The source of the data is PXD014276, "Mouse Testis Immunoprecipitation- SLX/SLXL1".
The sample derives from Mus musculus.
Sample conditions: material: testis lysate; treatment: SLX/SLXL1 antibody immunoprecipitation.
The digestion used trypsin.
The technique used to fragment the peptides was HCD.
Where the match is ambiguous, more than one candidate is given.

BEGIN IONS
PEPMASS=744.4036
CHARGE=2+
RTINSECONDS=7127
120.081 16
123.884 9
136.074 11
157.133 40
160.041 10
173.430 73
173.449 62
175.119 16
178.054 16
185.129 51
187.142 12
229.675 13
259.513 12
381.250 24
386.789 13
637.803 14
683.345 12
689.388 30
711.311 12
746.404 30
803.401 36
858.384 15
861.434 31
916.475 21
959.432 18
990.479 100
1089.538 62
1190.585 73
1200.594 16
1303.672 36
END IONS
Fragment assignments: a2 157.133, y1 175.119, b2 185.129, b4-H2O 381.250, y6 746.404, y7 861.434, y8 990.479, y9 1089.538, y10 1190.585, y11 1303.672
Candidate peptides:
* AILTVEDLTEVER	99%
Mods: none | Chemical formula: C64H110N16O24 | Monoisotopic mass: 1486.7879 Da | Error: +3.2 ppm | Intensity explained: 52% | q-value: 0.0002 | Protein: F-actin-uncapping protein LRRC16A (Carmil1, Q6EDY6) | Protein positions: 898-910 | Organism: Mus musculus | Observed mass: 1486.793 Da